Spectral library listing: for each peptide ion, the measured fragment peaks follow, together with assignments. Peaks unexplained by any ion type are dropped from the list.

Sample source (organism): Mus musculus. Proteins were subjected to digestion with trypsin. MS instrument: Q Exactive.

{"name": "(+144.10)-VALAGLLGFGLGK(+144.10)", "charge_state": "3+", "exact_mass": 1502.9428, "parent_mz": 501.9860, "mz_values": [120.081, 143.118, 145.108, 171.113, 177.102, 205.097, 216.182, 244.177, 262.118, 274.188, 287.219, 291.215, 315.215, 348.236, 400.304, 428.299, 461.320, 471.341, 499.336, 518.342, 556.357, 641.447, 665.411, 669.442, 722.432, 782.526, 835.517, 839.547], "intensity_values": [43, 5, 11, 2, 11, 6, 1, 4, 6, 1, 1, 100, 10, 62, 9, 18, 17, 1, 18, 52, 83, 15, 9, 46, 21, 7, 2, 12], "ion": ["imm(F)", "internal-GL-CO", "intact tag", "internal-GL", "internal-GF-CO", "internal-GF", "a1", "b1", "internal-GFG", "y1-NH3", "a2", "y1", "b2", "y2", "a3", "b3", "y3", "a4", "b4", "y4", "b5", "a6", "y5", "b6", "y6", "b7", "y7", "b8"]}
Conf.: 99%

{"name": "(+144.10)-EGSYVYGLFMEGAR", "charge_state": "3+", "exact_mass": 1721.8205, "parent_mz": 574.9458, "mz_values": [120.081, 136.076, 145.108, 158.092, 175.119, 246.156, 274.151, 286.151, 303.177, 318.181, 400.195, 418.206, 432.220, 553.274, 563.259, 581.269, 652.343, 680.338, 710.329, 823.414, 843.401, 880.435, 900.423, 1013.508, 1043.499], "intensity_values": [65, 99, 61, 18, 44, 7, 8, 8, 33, 11, 19, 25, 39, 35, 100, 76, 23, 72, 79, 14, 14, 43, 45, 10, 19], "ion": ["imm(F)", "imm(Y)", "intact tag", "y1-NH3", "y1", "y2", "b1", "y3-NH3", "y3", "internal-GLF", "b3-H2O", "b3", "y4", "a4", "y5", "b4", "a5", "b5", "y6", "y7", "b6", "y8", "b7", "b8", "y9"]}
Conf.: 99%

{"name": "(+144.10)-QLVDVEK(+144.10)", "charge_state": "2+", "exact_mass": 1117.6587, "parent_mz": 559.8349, "mz_values": [101.071, 102.055, 145.108, 215.103, 245.172, 273.167, 291.214, 328.186, 358.257, 386.252, 402.247, 420.257, 457.326, 485.320, 519.326, 551.326, 583.321, 600.347, 616.342, 634.353, 699.414, 733.422, 828.462, 846.507], "intensity_values": [4, 5, 69, 4, 15, 61, 100, 6, 6, 28, 21, 50, 7, 20, 68, 26, 7, 44, 4, 47, 8, 48, 5, 50], "ion": ["imm(Q)", "imm(E)", "intact tag", "internal-VD", "a1", "b1", "y1", "internal-LVD", "a2", "b2", "y2-H2O", "y2", "a3", "b3", "y3", "precursor-NH3++", "b4-NH3", "b4", "y4-H2O", "y4", "b5", "y5", "b6", "y6"]}
Conf.: 99%

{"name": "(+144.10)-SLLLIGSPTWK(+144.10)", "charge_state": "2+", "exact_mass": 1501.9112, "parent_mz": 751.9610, "mz_values": [145.108, 157.097, 159.091, 171.112, 181.097, 185.091, 199.108, 199.180, 204.145, 227.175, 232.141, 291.214, 317.230, 327.213, 343.160, 345.225, 430.314, 458.309, 460.268, 477.294, 543.398, 553.384, 560.330, 571.393, 578.342, 657.385, 675.395, 684.476, 741.498, 762.426, 801.440, 819.448, 932.533, 1045.617, 1158.691], "intensity_values": [27, 3, 18, 3, 4, 3, 8, 6, 9, 5, 33, 60, 13, 5, 2, 69, 34, 100, 3, 52, 8, 2, 2, 38, 11, 4, 53, 5, 2, 13, 6, 35, 22, 11, 3], "ion": ["intact tag", "internal-SP-CO", "imm(W)", "internal-IG", "internal-PT-H2O", "internal-SP", "internal-PT", "internal-LL-CO", "a1", "internal-LL", "b1", "y1", "a2", "b2-H2O", "internal-GSPT", "b2", "a3", "b3", "y2-NH3", "y2", "a4", "b4-H2O", "y3-H2O", "b4", "y3", "y4-H2O", "y4", "b5", "b6", "y5", "y6-H2O", "y6", "y7", "y8", "y9"]}
Conf.: 99%

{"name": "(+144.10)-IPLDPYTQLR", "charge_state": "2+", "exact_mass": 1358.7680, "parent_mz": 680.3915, "mz_values": [136.076, 145.108, 158.092, 175.119, 183.149, 211.144, 212.103, 230.114, 230.198, 233.129, 258.193, 261.123, 271.176, 288.203, 326.171, 343.198, 344.160, 362.171, 399.235, 416.262, 490.230, 500.282, 517.310, 583.359, 603.315, 759.415, 760.400, 777.426, 892.453, 1005.537, 1102.588], "intensity_values": [3, 43, 2, 16, 6, 2, 1, 2, 9, 2, 11, 2, 4, 3, 7, 1, 2, 2, 1, 1, 4, 1, 2, 3, 2, 3, 6, 100, 5, 2, 29], "ion": ["imm(Y)", "intact tag", "y1-NH3", "y1", "internal-PL-CO", "internal-PL", "internal-TQ-H2O", "internal-TQ", "a1", "internal-PY-CO", "b1", "internal-PY", "y2-NH3", "y2", "internal-PLD", "internal-TQL", "internal-PYT-H2O", "internal-PYT", "y3-NH3", "y3", "internal-PYTQ", "y4-NH3", "y4", "b4", "internal-PYTQL", "y6-H2O", "y6-NH3", "y6", "y7", "y8", "y9"]}
Conf.: 99%

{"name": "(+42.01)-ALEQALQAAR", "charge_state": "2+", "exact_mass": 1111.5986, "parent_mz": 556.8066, "mz_values": [101.071, 102.055, 112.087, 157.108, 157.133, 158.092, 172.108, 175.119, 185.129, 199.144, 200.103, 209.128, 215.139, 227.139, 229.129, 240.098, 242.150, 243.134, 246.156, 258.108, 271.140, 279.671, 300.166, 311.135, 313.187, 317.193, 328.187, 329.145, 353.182, 356.181, 371.192, 384.224, 427.240, 428.224, 441.246, 442.229, 445.251, 466.229, 484.240, 537.266, 541.310, 612.347, 629.373, 740.405, 757.431, 868.464, 869.453, 886.474, 999.554], "intensity_values": [7, 7, 1, 1, 4, 9, 4, 40, 3, 2, 8, 1, 18, 49, 8, 27, 8, 41, 19, 14, 2, 1, 8, 14, 15, 38, 2, 5, 4, 25, 13, 5, 5, 15, 1, 4, 48, 2, 7, 1, 4, 5, 100, 29, 97, 15, 9, 53, 3], "ion": ["imm(Q)", "imm(E)", "imm(R-NH3)", "y1-H2O", "internal-AL-CO", "y1-NH3", "internal-QA-CO", "y1", "internal-AL", "a2", "internal-QA", "b2-H2O", "internal-LE-CO", "b2", "y2-NH3", "internal-EQ-H2O", "internal-LQ", "internal-LE", "y2", "internal-EQ", "internal-QAA", "y5++", "y3-NH3", "internal-EQA-H2O", "internal-QAL", "y3", "a3", "internal-EQA", "internal-LEQ-H2O", "b3", "internal-LEQ", "internal-ALQA", "y4-H2O", "y4-NH3", "internal-QALQ", "internal-LEQA", "y4", "b4-H2O", "b4", "b5-H2O", "y5-NH3", "y6-NH3", "y6", "y7-NH3", "y7", "y8-H2O", "y8-NH3", "y8", "y9"]}
Conf.: 99%